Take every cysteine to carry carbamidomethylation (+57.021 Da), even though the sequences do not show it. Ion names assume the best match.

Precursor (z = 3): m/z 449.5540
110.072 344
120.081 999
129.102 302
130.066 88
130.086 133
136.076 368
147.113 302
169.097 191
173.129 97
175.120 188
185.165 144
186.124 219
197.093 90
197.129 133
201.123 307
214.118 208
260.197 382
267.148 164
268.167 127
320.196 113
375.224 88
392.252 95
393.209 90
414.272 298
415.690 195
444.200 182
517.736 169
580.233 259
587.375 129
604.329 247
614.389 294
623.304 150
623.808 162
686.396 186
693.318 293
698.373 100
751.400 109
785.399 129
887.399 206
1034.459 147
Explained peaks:
110.07: immonium H
120.08: immonium F
175.12: y_1
186.12: a_2
197.09: b_2-NH3
214.12: b_2
415.69: y_6^2+
444.20: y_7^2+
517.74: y_8^2+
580.23: y_4
693.32: y_5
887.40: y_7
1034.46: y_8
Top candidate: VNVFGHINMCR (confidence 99%)
Elemental formula: C57H91N19O15S2 | Calculated monoisotopic mass: 1345.6383 Da | Error: +1.4 ppm | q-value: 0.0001

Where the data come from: Proteolysis: trypsin. MS2 fragmentation method: HCD.